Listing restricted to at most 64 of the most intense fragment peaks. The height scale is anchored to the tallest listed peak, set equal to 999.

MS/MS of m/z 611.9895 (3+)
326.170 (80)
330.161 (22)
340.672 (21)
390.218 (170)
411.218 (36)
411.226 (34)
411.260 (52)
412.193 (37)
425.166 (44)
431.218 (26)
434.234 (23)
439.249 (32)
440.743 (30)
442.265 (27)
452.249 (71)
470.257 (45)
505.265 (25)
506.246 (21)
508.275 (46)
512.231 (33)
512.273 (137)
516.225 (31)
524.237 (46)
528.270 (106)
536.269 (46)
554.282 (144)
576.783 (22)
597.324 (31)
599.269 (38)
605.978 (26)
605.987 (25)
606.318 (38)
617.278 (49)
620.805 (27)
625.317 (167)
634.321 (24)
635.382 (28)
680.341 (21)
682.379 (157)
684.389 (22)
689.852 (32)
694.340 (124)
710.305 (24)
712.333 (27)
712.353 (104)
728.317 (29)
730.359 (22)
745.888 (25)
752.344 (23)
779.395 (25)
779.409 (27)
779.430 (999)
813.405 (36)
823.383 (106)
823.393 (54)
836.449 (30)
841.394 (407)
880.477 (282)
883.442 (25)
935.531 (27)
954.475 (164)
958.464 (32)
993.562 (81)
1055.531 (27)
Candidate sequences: {"PEVIDASELTPAVTTYK": 0.99}
Calculated monoisotopic mass: 1832.9408 Da; Precursor error: +3.2 ppm; Explained intensity: 74%; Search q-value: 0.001; Protein match: Immunoglobulin G-binding protein G (spg, P06654); Position in protein: 284-300; Species: Streptococcus sp.; Residues the ladder does not order: P1-V3, A12-V13, T15-K17
Fragment assignments:
326.170 (80) <b3>
330.161 (22) <?>
340.672 (21) <?>
390.218 (170) <y7(2+)>
411.218 (36) <?>
411.226 (34) <y3>
411.260 (52) <a4>
412.193 (37) <?>
425.166 (44) <?>
431.218 (26) <?>
434.234 (23) <?>
439.249 (32) <b4>
440.743 (30) <y8(2+)>
442.265 (27) <?>
452.249 (71) <?>
470.257 (45) <internal PAVTT>
505.265 (25) <?>
506.246 (21) <?>
508.275 (46) <?>
512.231 (33) <?>
512.273 (137) <y4>
516.225 (31) <?>
524.237 (46) <?>
528.270 (106) <?>
536.269 (46) <b5-18>
554.282 (144) <b5>
576.783 (22) <?>
597.324 (31) <a6>
599.269 (38) <?>
605.978 (26) <?>
605.987 (25) <precursor-18(3+)>
606.318 (38) <precursor-17(3+)>
617.278 (49) <?>
620.805 (27) <?>
625.317 (167) <b6>
634.321 (24) <?>
635.382 (28) <?>
680.341 (21) <?>
682.379 (157) <y6>
684.389 (22) <?>
689.852 (32) <y13-17(2+)>
694.340 (124) <b7-18>
710.305 (24) <?>
712.333 (27) <?>
712.353 (104) <b7>
728.317 (29) <?>
730.359 (22) <?>
745.888 (25) <y14-18(2+)>
752.344 (23) <?>
779.395 (25) <?>
779.409 (27) <?>
779.430 (999) <y7>
813.405 (36) <?>
823.383 (106) <b8-18>
823.393 (54) <?>
836.449 (30) <?>
841.394 (407) <b8>
880.477 (282) <y8>
883.442 (25) <?>
935.531 (27) <?>
954.475 (164) <b9>
958.464 (32) <?>
993.562 (81) <y9>
1055.531 (27) <b10>

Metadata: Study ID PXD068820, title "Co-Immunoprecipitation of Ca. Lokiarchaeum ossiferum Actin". Taxon: Candidatus Lokiarchaeum ossiferum. Recorded for this sample: material: formaldehyde-crosslinked cell lysate; treatment: IgG beads (control); extract: immunoprecipitation, on-bead digest. For digestion, trypsin was used. The mass spectrometer was timsTOF HT.